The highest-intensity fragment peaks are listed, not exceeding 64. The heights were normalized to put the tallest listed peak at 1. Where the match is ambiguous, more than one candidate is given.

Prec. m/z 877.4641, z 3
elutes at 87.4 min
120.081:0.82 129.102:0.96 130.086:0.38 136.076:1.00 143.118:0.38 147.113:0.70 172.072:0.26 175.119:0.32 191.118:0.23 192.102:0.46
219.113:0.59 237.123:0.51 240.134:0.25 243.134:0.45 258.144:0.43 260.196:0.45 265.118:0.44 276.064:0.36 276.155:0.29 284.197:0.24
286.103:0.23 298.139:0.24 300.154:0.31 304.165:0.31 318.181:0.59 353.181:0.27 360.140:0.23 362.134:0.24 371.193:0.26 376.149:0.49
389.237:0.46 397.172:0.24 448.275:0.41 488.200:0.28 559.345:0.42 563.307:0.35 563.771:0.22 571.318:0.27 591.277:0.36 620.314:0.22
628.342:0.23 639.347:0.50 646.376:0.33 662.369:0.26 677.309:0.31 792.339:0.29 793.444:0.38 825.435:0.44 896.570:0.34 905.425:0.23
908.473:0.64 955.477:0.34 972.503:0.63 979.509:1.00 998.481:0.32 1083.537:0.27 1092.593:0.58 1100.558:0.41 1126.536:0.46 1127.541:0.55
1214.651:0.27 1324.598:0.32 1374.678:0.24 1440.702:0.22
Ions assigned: y1 +K = 147.113; y2 +E = 276.155; y3 +L = 389.237; y5 +GL = 559.345; y6 +S = 646.376; y7 +F = 793.444; y8 +D = 908.473; y9 +A = 979.509; y10 +I = 1092.593; b1 +(carb)-Q = 172.072; b5 = 639.347; b8 +TEE = 998.481; b9 +Q = 1126.536; b9^2+ = 563.771; b10^2+ +L = 620.314; y1-H2O = 129.102; y1-NH3 = 130.086; y2-H2O = 258.144; internal AVI = 284.197; internal EAV = 300.154; internal EQL-H2O = 353.181; internal TEE = 360.140; internal EQL = 371.193; internal TEEQ = 488.200; Imm-F = 120.081; b9 isotope = 1127.541
Best match: (carb)-QKPQ(deam)ITEEQLEAVIADFSGLLEK
Match probability: 0.95
Mods: carbamylation on the N-terminus and deamidation on Q4
Formula: C116H188N28O41
Monoisotopic mass: 2629.3487 Da
Precursor mass error: +8.3 ppm
Explained intensity: 45%
Bond coverage: 14 of 22
Order not shown by the fragments: K2-I5, T6-E8, E11-V13, G19-L20

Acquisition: Origin (species): Homo sapiens. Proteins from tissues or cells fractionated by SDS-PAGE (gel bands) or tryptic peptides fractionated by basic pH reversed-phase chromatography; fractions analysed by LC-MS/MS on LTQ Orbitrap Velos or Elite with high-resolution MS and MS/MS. Recorded for this sample: clinical group: histologically normal; time: fetal; material: brain; extract: basic reversed-phase peptide fractionation; method: basic reversed-phase fractionation, LTQ Orbitrap Elite; fraction: 19. The digest was prepared with trypsin. Fragmentation used: HCD.